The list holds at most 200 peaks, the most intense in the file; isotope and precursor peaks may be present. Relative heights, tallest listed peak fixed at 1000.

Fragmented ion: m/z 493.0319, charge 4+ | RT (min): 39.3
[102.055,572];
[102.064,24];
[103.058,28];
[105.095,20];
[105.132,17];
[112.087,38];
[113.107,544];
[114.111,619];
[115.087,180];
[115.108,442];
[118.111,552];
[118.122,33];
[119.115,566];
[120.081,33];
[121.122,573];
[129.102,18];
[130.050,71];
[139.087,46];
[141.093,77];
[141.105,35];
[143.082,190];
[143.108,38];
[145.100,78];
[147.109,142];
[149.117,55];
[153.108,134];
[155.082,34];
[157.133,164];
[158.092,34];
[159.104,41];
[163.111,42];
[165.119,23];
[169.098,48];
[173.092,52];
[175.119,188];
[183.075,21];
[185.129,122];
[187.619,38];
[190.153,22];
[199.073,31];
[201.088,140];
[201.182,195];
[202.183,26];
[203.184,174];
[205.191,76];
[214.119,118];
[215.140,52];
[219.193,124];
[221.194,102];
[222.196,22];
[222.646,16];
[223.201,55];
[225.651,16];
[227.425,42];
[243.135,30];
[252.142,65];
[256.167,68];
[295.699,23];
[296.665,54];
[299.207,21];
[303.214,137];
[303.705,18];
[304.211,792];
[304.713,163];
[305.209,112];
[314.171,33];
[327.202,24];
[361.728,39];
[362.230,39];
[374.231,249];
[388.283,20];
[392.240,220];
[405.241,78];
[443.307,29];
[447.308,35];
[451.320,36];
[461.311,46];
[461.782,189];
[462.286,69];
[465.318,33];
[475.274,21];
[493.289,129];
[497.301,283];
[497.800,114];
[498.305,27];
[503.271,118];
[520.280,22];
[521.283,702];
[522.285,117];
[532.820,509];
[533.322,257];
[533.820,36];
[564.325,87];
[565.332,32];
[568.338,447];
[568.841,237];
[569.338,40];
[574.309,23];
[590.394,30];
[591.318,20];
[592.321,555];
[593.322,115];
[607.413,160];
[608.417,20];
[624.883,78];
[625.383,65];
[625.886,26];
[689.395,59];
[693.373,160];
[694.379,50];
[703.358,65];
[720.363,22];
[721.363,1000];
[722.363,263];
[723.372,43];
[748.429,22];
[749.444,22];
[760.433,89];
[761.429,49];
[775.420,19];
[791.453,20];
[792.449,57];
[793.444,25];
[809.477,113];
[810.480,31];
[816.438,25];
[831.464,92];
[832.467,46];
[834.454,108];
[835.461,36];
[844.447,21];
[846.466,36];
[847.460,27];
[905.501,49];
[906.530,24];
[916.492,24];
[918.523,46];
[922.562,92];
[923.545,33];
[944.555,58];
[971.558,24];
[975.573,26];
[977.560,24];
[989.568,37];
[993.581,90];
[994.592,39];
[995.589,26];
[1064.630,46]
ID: [iTRAQ8plex]-SEAELAAALSDK[iTRAQ8plex]R (99%)
Mods: an iTRAQ 8-plex tag on the N-terminus and an iTRAQ 8-plex tag on K12; Molecular formula: C70[13C]14H145N23[15N]2O28; Monoisotopic mass: 1968.1101 Da; Mass error: -5.9 ppm; Explained intensity: 78%; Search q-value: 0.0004; Neutral mass: 1968.098 Da; Stretches of unproven order: none
Identified fragments:
721.363: b4+
304.211: y2++
521.283: b2+
114.111: reporter
121.122: reporter
102.055: imm(E)
119.115: reporter
592.321: b3+
118.111: reporter
113.107: reporter
532.820: y7++
568.338: y8++
115.108: reporter
497.301: y6++
722.363: b4+ isotope
533.322: y7++ isotope
568.841: y8++ isotope
392.240: b1+
143.082: int. AA
461.782: y5++
175.119: y1+
115.087: int. AA-CO
157.133: int. LA-CO
304.713: y2++ isotope
693.373: a4+
607.413: y2+
201.088: int. EA
185.129: int. LA
214.119: int. AAA
503.271: b2-H2O+
522.285: b2+ isotope
593.322: b3+ isotope
497.800: y6++ isotope
809.477: y4+
305.209: cleaved tag
834.454: b5+
922.562: y5+
993.581: y6+
564.325: a3+
405.241: y4++
624.883: y9++
462.286: y5++ isotope
256.167: int. LAA
625.383: y9++ isotope
703.358: b4-H2O+
689.395: y10++
792.449: y4-NH3+
173.092: int. EA-CO
694.379: a4+ isotope
905.501: b6+
1064.630: y7+
723.372: b4+ 2nd isotope
569.338: y8++ 2nd isotope
361.728: y3++
994.592: y6+ isotope
112.087: imm(R-NH3)
835.461: b5+ isotope
533.820: y7++ 2nd isotope
158.092: y1-NH3+
314.171: int. AEL
118.122: reporter
565.332: a3+ isotope
810.480: y4+ isotope
590.394: y2-NH3+
103.058: imm(E) isotope
498.305: y6++ 2nd isotope
995.589: y6+ 2nd isotope
625.886: y9++ 2nd isotope
975.573: y6-H2O+
816.438: b5-H2O+
327.202: int. LAAA
295.699: y2-NH3++
574.309: b3-H2O+
183.075: int. EA-H2O
608.417: y2+ isotope
791.453: y4-H2O+

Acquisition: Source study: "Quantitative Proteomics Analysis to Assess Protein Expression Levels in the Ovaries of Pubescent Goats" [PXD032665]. Organism of origin: Capra hircus. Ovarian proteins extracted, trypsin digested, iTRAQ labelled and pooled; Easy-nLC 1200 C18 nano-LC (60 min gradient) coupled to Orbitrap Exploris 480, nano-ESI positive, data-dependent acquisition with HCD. Recorded for this sample: strain: Anhui white goat; material: ovary; itraq mix: prepubertal and pubertal ovaries. enzyme=trypsin.